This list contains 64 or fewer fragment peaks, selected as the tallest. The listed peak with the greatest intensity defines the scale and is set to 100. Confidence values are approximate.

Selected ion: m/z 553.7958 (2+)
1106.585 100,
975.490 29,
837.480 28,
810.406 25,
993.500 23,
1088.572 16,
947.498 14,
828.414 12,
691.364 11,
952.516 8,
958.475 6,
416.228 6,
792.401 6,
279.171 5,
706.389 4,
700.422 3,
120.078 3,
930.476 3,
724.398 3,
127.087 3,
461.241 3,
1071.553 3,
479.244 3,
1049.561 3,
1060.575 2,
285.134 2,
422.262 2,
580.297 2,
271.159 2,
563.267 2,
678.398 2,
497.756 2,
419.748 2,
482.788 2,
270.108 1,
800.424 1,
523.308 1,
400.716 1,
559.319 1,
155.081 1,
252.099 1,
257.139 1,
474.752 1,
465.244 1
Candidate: GPDHRKHFL
Conf.: 0.99
Theoretical neutral mass: 1105.5781 Da
Precursor error: -1.0 ppm
Intensity explained: 76%
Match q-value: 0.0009
Neutral mass: 1105.577 Da
Order not shown by the fragments: none
Identified fragments: 1106.585 is prec, 975.490 is b8, 837.480 is y6, 810.406 is b7-18, 947.498 is a8, 828.414 is b7, 691.364 is b6, 952.516 is y7, 416.228 is y3, 279.171 is y2, 700.422 is y5, 120.078 is imm. F, 127.087 is a2, 479.244 is b8-18(2+), 1049.561 is y8, 285.134 is internal-HF, 422.262 is internal-HRK, 563.267 is b5, 270.108 is b3, 800.424 is a7, 559.319 is internal-HRKH, 155.081 is b2, 252.099 is b3-18, 257.139 is internal-HF-28

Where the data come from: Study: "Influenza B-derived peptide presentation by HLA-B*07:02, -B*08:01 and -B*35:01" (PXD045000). Species sampled: Homo sapiens. Recorded for this sample: strain: C1R.B*07:02; material: B-lymphoblastoid cells; genotype: transfected with HLA-B*07:02; treatment: uninfected; extract: HLA class I peptides immunopurified with W6/32 antibody; fraction: pool 4. No protease was used to prepare these peptides. The instrument in this experiment was Q Exactive.